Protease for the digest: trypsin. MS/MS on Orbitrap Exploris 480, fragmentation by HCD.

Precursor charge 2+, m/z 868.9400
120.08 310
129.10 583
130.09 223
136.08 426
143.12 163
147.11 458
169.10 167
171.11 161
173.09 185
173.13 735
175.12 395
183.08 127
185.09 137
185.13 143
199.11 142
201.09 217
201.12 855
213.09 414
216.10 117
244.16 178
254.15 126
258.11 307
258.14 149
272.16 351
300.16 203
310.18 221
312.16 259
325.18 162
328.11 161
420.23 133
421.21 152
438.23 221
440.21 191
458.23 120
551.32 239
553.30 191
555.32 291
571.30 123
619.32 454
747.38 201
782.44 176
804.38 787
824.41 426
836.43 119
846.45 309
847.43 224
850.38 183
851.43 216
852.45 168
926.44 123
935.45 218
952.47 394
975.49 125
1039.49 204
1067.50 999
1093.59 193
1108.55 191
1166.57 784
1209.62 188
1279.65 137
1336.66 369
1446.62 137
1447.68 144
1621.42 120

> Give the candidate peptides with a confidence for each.
SLAEGLVDQGSEIQYK 0.99

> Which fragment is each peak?
y1-H2O = 129.10; y1-NH3 = 130.09; Imm-Y = 136.08; int GL-CO = 143.12; y1 = 147.11; int GL = 171.11; int AE-CO = 173.09; a2 = 173.13; int AE-H2O = 183.08; int LA = 185.13; int AE = 201.09; b2 = 201.12; a3 = 244.16; b3-H2O = 254.15; int AEG = 258.11; b3 = 272.16; int EGL = 300.16; y2 = 310.18; y3-H2O = 420.23; y3-NH3 = 421.21; y3 = 438.23; b5-H2O = 440.21; b5 = 458.23; y4 = 551.32; b6-H2O = 553.30; b6 = 571.30; y7 = 824.41; y8-NH3 = 935.45; y8 = 952.47; b11-H2O = 1039.49; y9 = 1067.50; y10 = 1166.57; y11 = 1279.65; y12 = 1336.66

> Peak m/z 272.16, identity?
The ion observed at m/z 272.16 is b3. It represents the first 3 residues (SLA), charge 1+.

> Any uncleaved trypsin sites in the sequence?
The peptide contains none.

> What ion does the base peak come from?
You are looking at y9 at m/z 1067.50, which corresponds to the last 9 residues (DQGSEIQYK), charge 1+.

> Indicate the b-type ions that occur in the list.
b2, b3, b5 and b6.